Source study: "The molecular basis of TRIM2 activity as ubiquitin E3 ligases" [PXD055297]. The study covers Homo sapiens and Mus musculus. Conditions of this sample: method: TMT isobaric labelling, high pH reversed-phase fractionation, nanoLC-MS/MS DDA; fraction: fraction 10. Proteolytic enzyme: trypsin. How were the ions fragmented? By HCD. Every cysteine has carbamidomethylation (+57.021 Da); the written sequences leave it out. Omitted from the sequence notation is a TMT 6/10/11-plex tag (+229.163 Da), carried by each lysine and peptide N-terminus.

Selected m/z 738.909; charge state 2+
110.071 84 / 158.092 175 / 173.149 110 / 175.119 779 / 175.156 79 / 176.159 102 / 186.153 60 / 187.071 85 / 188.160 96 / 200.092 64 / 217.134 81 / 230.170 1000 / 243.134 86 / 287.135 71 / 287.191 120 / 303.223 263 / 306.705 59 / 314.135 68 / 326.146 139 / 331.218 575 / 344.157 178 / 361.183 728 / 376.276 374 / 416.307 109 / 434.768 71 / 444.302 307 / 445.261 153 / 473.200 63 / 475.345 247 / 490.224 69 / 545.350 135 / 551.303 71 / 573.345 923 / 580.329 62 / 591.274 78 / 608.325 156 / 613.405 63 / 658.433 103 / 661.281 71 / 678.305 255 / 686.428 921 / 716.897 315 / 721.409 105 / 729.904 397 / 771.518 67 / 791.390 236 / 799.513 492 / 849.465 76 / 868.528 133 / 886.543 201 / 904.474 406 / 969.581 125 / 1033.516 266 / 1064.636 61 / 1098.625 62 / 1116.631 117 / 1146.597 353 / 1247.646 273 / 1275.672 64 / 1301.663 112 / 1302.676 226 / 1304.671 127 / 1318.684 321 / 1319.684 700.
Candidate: TLELISTEGER (confidence 0.99)
Intensity explained: 68%; Bond coverage: 9 of 10; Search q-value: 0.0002; Protein: Nuclear pore complex protein Nup214 (Nup214, Q80U93); Protein positions: 416-426
Ions assigned: y1-NH3 158.092; y1 175.119; internal EG 187.071; cleaved tag 230.170; internal LE 243.134; y2-NH3 287.135; a1 303.223; b1 331.218; y3-NH3 344.157; y3 361.183; a2 416.307; b2 444.302; y4-NH3 473.200; y4 490.224; a3 545.350; b3 573.345; y5 591.274; a4 658.433; y6-NH3 661.281; y6 678.305; b4 686.428; parent-H2O++ 729.904; a5 771.518; y7 791.390; b5 799.513; b6-H2O 868.528; b6 886.543; y8 904.474; b7-H2O 969.581; y9 1033.516; b8-H2O 1098.625; b8 1116.631; y10 1146.597